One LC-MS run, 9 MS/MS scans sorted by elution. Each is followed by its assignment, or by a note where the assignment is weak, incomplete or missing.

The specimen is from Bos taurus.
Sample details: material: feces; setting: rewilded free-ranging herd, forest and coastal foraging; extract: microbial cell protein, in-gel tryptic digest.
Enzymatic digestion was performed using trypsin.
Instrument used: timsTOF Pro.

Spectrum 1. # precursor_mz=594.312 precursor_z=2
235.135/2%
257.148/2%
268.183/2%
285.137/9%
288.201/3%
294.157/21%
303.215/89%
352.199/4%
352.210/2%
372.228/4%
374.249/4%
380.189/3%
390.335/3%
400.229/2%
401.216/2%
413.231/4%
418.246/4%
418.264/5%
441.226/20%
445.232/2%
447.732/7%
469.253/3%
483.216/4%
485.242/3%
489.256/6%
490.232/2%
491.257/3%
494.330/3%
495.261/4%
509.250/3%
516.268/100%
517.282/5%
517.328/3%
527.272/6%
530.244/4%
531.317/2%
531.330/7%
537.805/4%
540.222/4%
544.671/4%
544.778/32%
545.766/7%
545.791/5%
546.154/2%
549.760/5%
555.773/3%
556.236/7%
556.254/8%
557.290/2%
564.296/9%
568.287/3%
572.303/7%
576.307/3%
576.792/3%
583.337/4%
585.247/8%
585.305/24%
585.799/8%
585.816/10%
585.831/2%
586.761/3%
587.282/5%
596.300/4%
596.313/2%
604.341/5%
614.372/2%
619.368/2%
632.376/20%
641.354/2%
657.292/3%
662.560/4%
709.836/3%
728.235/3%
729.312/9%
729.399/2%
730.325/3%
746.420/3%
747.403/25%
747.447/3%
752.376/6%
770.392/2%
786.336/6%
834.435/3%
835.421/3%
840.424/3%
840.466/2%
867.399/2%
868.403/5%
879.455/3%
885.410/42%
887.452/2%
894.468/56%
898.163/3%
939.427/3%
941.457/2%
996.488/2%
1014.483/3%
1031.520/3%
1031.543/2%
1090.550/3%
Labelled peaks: y2 = 303.215, y3 = 418.246, y4 = 531.330, y5 = 632.376, y6 = 747.403, y7 = 894.468, y7(2+) = 447.732, y8 = 1031.520, y8(2+) = 516.268, y9(2+) = 544.778, b3 = 294.157, b4 = 441.226, b5 = 556.254, b6 = 657.292, b7 = 770.392, b8 = 885.410, y3-H2O = 400.229, y3-NH3 = 401.216, y5-H2O = 614.372, y6-H2O = 729.399, b7-H2O = 752.376, b8-H2O = 867.399, b9-NH3 = 996.488, a4 = 413.231, parent-H2O(2+) = 585.305, parent-NH3(2+) = 585.799, internal HF = 285.137
Sequence: VGHFDTLN[Deamidated]KR
Assignment confidence: almost certain
Alternative assignments: none in contention
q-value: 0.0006
From protein: Protein S100-A12 (S100A12, P79105)
Location: 22-31
Taxon: Bos taurus

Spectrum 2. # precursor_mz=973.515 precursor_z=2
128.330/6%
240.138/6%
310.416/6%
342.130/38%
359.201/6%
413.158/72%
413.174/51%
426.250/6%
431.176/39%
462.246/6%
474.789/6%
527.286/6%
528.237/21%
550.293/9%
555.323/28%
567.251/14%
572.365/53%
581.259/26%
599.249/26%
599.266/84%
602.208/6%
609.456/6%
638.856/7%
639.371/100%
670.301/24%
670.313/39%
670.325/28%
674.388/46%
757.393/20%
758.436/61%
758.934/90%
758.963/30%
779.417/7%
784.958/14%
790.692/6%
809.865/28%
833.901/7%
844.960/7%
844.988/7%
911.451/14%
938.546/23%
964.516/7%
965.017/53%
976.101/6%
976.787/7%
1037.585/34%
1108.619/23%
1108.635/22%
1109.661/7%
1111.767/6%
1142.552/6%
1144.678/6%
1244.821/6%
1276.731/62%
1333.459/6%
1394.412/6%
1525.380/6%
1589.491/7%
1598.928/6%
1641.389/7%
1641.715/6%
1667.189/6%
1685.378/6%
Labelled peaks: y5 = 572.365, y10 = 1037.585, y11 = 1108.635, y13 = 1276.731, y13(2+) = 638.856, y14(2+) = 674.388, y16(2+) = 758.436, b4 = 431.176, b5 = 528.237, b6 = 599.266, b7 = 670.301, y17-H2O(2+) = 784.958, b3-H2O = 342.130, b4-H2O = 413.174, b6-H2O = 581.259, parent-H2O(2+) = 964.516, parent-NH3(2+) = 965.017, y16(2+) M+1 = 758.934
Sequence: [Acetyl]-SETAPAAPAAAPPAEKTPVK
Assignment confidence: about even
Alternative assignments: none in contention

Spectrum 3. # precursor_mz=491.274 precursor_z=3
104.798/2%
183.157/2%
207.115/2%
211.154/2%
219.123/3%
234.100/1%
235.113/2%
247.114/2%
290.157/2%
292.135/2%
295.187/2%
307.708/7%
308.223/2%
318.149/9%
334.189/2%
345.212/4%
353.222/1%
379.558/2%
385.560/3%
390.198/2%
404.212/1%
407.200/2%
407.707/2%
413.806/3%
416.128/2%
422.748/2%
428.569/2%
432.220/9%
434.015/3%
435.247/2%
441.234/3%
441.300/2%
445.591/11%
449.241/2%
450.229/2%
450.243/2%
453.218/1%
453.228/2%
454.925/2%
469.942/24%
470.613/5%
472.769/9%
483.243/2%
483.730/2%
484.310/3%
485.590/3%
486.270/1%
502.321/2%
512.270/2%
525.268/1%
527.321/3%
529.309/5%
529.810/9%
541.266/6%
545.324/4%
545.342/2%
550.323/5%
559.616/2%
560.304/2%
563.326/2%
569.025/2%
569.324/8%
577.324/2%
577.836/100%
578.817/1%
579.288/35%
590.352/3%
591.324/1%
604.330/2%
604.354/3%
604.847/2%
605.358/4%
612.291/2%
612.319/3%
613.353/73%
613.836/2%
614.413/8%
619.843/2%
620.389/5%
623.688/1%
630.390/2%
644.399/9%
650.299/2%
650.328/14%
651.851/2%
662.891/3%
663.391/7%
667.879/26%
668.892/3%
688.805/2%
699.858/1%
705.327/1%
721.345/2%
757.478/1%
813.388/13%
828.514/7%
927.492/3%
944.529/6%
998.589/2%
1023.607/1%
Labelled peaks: y5 = 614.413, y5(2+) = 307.708, y9 = 944.529, y9(2+) = 472.769, y10(2+) = 529.309, y11(2+) = 577.836, y11(3+) = 385.560, y12(2+) = 613.353, y13(2+) = 662.891, b2 = 247.114, b3 = 318.149, y9-NH3 = 927.492, y11-NH3(2+) = 569.324, y12-H2O(2+) = 604.354, y12-NH3(2+) = 604.847, a3 = 290.157, parent-CH4SO(3+) = 469.942, parent-NH3(3+) = 485.590, internal PITGGD = 541.266
Sequence: M[Oxidation]VAPITGGDIGIRR
Assignment confidence: highly likely
Alternative assignments: none in contention
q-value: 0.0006
From protein: Syndecan binding protein (SDCBP, A0AAA9SP21)
Location: 154-167
Taxon: Bos taurus

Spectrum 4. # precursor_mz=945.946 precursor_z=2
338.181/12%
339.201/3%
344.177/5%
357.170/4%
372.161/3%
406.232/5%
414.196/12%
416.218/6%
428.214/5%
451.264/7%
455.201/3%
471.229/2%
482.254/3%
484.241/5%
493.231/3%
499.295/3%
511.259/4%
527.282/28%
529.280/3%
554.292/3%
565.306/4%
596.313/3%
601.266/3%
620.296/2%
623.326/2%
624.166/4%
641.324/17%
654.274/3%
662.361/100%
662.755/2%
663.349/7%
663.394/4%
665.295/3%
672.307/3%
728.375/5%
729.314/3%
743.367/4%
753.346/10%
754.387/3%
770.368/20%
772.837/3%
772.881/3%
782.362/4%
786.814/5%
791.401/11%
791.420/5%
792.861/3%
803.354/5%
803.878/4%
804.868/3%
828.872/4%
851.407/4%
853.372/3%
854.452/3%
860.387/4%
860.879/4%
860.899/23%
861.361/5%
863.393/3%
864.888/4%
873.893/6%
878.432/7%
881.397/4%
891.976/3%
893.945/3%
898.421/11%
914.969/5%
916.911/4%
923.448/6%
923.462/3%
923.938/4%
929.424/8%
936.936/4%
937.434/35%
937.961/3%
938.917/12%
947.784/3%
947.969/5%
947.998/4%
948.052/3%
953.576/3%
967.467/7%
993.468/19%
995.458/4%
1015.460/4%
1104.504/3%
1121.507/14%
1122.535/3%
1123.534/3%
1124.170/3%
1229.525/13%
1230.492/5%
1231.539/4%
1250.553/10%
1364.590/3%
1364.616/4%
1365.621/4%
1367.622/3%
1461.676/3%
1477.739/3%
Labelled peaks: y2 = 338.181, y3 = 451.264, y4 = 565.306, y5 = 662.361, y6 = 791.401, y7 = 878.432, y8 = 993.468, y9 = 1121.507, y10 = 1250.553, y11 = 1364.616, y14(2+) = 860.899, b4 = 414.196, b5 = 527.282, b6 = 641.324, b7 = 770.368, b8 = 898.421, b11 = 1229.525, y9-NH3 = 1104.504, b6-H2O = 623.326, b7-NH3 = 753.346, b8-NH3 = 881.397, b9-H2O = 995.458, parent-H2O(2+) = 936.936, parent-NH3(2+) = 937.434, y11 M+1 = 1365.621
Sequence: AVDQLNEQS[Formyl]SEPNIYR
Assignment confidence: highly likely
Alternative assignments: none in contention
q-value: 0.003
From protein: Cathelicidin-1 (CATHL1, P22226)
Location: 41-56
Taxon: Bos taurus

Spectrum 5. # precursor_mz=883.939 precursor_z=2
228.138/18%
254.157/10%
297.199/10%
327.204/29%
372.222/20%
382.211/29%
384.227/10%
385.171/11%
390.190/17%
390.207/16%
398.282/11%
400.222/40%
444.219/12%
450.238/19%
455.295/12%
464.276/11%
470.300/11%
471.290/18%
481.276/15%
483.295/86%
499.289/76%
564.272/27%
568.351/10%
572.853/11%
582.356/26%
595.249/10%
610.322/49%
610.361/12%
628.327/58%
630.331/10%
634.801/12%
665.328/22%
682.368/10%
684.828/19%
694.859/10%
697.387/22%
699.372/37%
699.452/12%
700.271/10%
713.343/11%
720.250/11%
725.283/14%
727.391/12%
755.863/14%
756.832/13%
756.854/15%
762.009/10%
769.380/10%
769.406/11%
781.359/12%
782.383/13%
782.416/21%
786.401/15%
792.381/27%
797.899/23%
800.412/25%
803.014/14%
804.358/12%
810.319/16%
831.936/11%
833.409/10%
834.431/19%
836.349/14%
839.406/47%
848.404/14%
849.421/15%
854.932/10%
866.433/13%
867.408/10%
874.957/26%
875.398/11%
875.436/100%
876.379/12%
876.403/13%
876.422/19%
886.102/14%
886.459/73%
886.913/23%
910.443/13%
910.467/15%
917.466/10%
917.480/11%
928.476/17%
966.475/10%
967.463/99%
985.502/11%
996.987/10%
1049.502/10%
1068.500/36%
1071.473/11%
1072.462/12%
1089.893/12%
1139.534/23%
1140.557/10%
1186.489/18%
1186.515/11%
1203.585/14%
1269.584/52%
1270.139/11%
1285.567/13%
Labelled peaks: nothing assigned
Sequence: no reliable match

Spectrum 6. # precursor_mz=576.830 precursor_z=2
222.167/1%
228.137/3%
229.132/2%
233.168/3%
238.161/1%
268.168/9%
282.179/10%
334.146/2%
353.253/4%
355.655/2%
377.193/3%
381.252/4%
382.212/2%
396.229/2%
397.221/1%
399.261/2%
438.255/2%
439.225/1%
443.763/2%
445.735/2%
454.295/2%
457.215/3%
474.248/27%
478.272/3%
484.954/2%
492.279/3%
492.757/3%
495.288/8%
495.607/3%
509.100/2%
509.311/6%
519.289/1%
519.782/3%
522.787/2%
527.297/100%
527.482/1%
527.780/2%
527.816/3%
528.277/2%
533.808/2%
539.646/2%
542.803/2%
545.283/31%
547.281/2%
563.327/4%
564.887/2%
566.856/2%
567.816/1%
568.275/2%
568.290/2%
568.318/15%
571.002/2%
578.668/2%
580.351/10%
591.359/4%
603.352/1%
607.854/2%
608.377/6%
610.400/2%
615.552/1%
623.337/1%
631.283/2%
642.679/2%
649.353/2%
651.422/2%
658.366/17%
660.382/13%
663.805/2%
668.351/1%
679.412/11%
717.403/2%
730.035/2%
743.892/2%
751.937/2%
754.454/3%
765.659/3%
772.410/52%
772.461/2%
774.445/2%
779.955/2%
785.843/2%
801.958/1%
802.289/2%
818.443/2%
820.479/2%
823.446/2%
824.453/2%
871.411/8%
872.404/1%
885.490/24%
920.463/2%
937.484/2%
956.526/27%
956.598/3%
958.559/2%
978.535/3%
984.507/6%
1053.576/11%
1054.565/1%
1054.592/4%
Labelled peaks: y2 = 377.193, y3 = 474.248, y4 = 545.283, y5 = 658.366, y6 = 772.410, y7 = 885.490, y8 = 956.526, y9 = 1053.576, y9(2+) = 527.297, b3 = 268.168, b4 = 381.252, b5 = 495.288, b6 = 608.377, b7 = 679.412, b9 = 978.535, y3-NH3 = 457.215, b5-NH3 = 478.272, b6-NH3 = 591.359, a4 = 353.253, a7 = 651.422, parent-H2O(2+) = 567.816, parent-NH3(2+) = 568.318, internal PAL = 282.179, internal PALNL = 509.311
Sequence: VPALNLAPW[Oxidation]R
Assignment confidence: more likely than not
Alternative assignments: none in contention

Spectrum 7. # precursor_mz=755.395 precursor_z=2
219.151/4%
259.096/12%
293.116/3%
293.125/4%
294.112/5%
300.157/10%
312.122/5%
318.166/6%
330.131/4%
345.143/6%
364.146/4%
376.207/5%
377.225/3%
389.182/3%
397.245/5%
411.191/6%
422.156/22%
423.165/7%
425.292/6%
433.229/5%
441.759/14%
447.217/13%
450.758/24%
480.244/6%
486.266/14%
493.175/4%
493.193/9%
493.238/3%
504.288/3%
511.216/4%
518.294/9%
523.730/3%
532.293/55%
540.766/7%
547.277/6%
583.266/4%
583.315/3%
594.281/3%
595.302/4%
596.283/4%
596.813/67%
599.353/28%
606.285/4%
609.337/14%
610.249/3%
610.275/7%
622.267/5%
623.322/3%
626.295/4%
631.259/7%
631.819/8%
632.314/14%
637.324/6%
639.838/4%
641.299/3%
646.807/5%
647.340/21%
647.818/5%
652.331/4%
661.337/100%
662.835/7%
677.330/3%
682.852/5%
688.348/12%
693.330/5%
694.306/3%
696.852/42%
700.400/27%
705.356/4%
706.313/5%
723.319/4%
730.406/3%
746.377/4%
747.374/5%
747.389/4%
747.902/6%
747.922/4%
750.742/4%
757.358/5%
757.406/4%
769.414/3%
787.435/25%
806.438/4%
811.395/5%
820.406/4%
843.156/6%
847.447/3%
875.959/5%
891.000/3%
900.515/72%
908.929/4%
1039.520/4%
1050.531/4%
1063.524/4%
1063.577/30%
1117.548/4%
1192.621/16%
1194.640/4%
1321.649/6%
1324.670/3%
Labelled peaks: y3 = 318.166, y5 = 610.275, b4 = 486.266, b5 = 599.353, b6 = 700.400, b7 = 787.435, b8 = 900.515, b8(2+) = 450.758, b9 = 1063.577, b9(2+) = 532.293, b10 = 1192.621, b10(2+) = 596.813, b11 = 1321.649, b11(2+) = 661.337, b12(2+) = 696.852, y3-H2O = 300.157, y6-H2O = 705.356, b7-H2O = 769.414, b8-H2O(2+) = 441.759, b11-H2O(2+) = 652.331, b12-NH3(2+) = 688.348, parent-H2O(2+) = 746.377, internal YE = 293.116, internal EEA-H2O = 312.122, internal EEA = 330.131, internal YEE = 422.156, internal YEEA = 493.193
Sequence: RTEVLTSLYEEAV
Assignment confidence: almost certain
Alternative assignments: none in contention
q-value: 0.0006
From protein: Alpha-2-macroglobulin (A2M, Q7SIH1)
Location: 1200-1212
Taxon: Bos taurus

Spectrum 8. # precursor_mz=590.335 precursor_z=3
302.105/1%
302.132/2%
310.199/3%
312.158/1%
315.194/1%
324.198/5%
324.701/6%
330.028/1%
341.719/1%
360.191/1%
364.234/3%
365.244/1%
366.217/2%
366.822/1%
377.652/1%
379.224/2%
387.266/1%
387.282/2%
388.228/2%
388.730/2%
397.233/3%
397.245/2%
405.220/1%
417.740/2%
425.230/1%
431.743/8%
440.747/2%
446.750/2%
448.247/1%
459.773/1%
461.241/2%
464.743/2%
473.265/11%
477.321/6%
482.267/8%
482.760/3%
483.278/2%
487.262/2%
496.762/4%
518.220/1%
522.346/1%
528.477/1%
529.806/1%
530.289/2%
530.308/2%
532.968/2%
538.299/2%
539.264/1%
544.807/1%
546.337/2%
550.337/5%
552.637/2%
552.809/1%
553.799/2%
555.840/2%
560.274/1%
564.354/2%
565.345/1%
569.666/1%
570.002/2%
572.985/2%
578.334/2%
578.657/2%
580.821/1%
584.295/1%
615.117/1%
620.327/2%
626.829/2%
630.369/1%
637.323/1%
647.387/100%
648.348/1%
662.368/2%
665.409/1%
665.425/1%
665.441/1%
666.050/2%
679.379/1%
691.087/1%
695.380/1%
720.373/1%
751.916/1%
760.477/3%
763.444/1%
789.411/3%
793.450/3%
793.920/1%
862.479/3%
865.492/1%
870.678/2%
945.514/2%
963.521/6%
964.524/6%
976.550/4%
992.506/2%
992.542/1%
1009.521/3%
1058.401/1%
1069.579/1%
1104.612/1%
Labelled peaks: y3 = 387.266, y4 = 550.337, y5 = 647.387, y5(2+) = 324.198, y6 = 760.477, y8 = 976.550, y9 = 1104.612, y9(2+) = 552.809, b3 = 364.234, b4 = 477.321, b5 = 564.354, b6 = 665.409, b7 = 793.450, b7(2+) = 397.233, b8(2+) = 440.747, b9 = 1009.521, y5-NH3 = 630.369, b5-H2O = 546.337, b7-H2O(2+) = 388.228, b8-H2O = 862.479, b8-H2O(2+) = 431.743, b9-NH3 = 992.506, b9-NH3(2+) = 496.762, internal PYV = 360.191
Sequence: IHLISTQST[Formyl]IPYVLR
Assignment confidence: more likely than not
Alternative assignments: IHLISTQS[Formyl]TIPYVLR, less likely
The doubt is over which residue is modified.
From protein: Fibrinogen gamma chain (FGG, F1MGU7)
Location: 257-271
Taxon: Bos taurus

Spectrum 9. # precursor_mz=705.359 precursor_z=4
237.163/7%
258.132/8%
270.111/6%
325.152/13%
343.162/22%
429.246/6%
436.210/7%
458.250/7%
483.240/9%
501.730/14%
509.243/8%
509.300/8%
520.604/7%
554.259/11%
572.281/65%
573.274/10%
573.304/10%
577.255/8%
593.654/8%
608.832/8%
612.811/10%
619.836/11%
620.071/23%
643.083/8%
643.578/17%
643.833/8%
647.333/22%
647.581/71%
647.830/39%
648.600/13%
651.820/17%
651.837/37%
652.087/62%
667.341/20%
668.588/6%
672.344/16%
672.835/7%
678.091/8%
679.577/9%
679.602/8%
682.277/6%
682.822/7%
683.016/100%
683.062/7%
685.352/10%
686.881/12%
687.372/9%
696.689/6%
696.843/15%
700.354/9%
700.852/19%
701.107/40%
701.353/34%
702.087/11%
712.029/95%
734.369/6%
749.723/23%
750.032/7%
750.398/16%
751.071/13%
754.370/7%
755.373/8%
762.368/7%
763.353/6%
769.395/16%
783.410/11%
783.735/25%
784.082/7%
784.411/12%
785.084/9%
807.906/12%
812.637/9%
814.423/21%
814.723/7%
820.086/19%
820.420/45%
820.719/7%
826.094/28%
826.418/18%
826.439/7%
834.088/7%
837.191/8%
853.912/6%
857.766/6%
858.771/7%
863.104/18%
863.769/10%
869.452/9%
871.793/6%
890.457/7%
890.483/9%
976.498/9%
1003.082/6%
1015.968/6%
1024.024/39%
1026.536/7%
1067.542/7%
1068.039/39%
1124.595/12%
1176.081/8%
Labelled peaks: y5 = 762.368, y10(2+) = 686.881, y10(3+) = 458.250, y16(2+) = 1024.024, y16(3+) = 683.016, y17(2+) = 1067.542, y17(3+) = 712.029, y18(3+) = 749.723, y19(3+) = 783.410, y20(3+) = 826.094, y21(4+) = 651.837, b3 = 343.162, b6 = 685.352, b3-H2O = 325.152, b5-H2O = 554.259, b6-H2O = 667.341, b7-H2O = 754.370, parent-H2O(4+) = 700.852, parent-NH3(4+) = 701.107, internal PGD = 270.111, y21(4+) M+1 = 652.087, parent-NH3(4+) M+1 = 701.353
Sequence: DVQQTLSPGDELYKIIQQW[Trp->Kynurenin]PHYR
Assignment confidence: less likely
Alternative assignments: none in contention